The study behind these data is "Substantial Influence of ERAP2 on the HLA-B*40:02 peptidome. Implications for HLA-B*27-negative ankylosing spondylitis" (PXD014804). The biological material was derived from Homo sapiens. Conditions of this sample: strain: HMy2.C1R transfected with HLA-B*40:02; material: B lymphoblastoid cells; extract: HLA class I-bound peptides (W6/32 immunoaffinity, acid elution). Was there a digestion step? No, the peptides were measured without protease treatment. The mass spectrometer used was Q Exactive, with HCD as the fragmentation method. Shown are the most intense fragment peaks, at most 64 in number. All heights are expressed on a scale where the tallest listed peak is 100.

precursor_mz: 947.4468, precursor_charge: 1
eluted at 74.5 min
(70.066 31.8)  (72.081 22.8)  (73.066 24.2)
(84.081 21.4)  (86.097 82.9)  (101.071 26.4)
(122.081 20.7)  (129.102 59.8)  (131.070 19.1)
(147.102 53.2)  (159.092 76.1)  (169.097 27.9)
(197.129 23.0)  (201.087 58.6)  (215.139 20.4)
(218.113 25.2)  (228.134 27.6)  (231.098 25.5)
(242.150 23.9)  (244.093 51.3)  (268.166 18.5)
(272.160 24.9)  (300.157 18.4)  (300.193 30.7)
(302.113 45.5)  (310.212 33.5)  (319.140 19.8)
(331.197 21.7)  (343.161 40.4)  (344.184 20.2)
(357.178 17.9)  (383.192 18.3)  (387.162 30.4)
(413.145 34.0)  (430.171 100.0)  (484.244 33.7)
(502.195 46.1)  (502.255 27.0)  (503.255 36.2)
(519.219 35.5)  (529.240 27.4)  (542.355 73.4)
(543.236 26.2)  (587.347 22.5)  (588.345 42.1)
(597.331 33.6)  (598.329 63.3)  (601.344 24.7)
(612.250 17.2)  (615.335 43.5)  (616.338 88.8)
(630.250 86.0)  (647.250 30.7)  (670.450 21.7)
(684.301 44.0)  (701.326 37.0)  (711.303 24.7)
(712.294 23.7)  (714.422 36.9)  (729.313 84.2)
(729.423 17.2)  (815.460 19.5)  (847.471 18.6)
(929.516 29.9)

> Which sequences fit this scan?
AEWDQVTV
Assignment confidence: high
Lower-ranked matches: none close

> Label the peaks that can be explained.
  201.087 b_2 +AE
  387.162 b_3 +W
  502.195 b_4 +D
  630.250 b_5 +Q
  729.313 b_6 +V
  300.193 y_3-H2O
  612.250 b_5-H2O
  711.303 b_6-H2O
  712.294 b_6-NH3
  701.326 a_6
  343.161 internal DQV
  430.171 internal WDQ
  529.240 internal WDQV
  72.081 imm V
  101.071 imm Q
  159.092 imm W